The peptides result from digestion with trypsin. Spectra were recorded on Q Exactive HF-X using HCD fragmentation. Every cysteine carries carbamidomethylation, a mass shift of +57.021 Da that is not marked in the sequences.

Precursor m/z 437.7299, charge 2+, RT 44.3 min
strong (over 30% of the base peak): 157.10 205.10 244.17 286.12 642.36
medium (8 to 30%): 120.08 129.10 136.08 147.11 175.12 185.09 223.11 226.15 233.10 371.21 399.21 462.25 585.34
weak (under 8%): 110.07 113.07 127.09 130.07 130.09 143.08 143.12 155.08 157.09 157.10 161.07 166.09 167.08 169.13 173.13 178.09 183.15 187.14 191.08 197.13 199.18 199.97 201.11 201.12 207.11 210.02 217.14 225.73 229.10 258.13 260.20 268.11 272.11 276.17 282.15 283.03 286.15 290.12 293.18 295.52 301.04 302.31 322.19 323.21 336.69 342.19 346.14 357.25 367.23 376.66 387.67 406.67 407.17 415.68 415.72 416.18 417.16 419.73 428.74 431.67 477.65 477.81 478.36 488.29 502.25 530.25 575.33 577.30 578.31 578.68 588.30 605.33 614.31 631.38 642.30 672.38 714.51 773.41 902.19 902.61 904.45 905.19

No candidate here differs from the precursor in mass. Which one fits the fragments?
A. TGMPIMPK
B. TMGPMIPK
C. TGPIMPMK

Candidate B, TMGPMIPK.

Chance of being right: 99%
Peaks accounted for: y1 +K 147.11 | y2 +P 244.17 | y3 +I 357.25 | y4 +M 488.29 | y5 +P 585.34 | y5++ 293.18 | y6 +G 642.36 | y7 +M 773.41 | b2 +TM 233.10 | b3 +G 290.12 | y1-H2O 129.10 | y1-NH3 130.09 | y2-H2O 226.15 | b3-H2O 272.11 | a2 205.10 | MGP internal 286.12 | PMI internal 342.19 | GPMI internal 399.21 | MGPM internal 417.16